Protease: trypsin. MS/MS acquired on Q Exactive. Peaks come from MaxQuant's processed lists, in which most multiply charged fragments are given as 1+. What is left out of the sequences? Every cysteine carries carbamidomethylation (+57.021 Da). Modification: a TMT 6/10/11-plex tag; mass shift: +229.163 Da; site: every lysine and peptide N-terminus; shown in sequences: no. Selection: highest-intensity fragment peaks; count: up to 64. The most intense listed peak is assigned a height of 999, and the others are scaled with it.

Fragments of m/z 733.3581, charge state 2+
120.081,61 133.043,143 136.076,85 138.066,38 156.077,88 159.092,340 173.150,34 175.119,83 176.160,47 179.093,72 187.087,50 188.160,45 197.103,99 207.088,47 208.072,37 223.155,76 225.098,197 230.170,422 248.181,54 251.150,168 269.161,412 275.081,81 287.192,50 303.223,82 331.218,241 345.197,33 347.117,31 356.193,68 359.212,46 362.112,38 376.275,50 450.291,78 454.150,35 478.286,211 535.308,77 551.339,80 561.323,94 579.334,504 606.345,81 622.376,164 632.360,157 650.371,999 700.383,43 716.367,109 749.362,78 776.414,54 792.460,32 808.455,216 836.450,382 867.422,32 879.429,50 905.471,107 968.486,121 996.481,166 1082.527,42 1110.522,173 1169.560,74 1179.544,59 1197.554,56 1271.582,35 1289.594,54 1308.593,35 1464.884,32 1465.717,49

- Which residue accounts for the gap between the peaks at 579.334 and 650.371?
  Taking the difference yields 71.037, in agreement with alanine (A), residue mass 71.037.

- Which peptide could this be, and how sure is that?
  TFTAWCNSHL (prob. 99%)

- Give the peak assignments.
  269.161 y2
356.193 y3
331.218 b1
478.286 b2
579.334 b3
650.371 b4
836.450 b5
996.481 b6
1110.522 b7
1197.554 b8
251.150 y2-18
561.323 b3-18
632.360 b4-18
1179.544 b8-18
303.223 a1
450.291 a2
551.339 a3
622.376 a4
808.455 a5
968.486 a6
1082.527 a7
1169.560 a8
1465.717 precursor
197.103 internal-SH-28
207.088 internal-SH-18
225.098 internal-SH
275.081 internal-CN
347.117 internal-WC
362.112 internal-CNS
120.081 imm(F)
133.043 imm(C(cam))
159.092 imm(W)
230.170 cleaved tag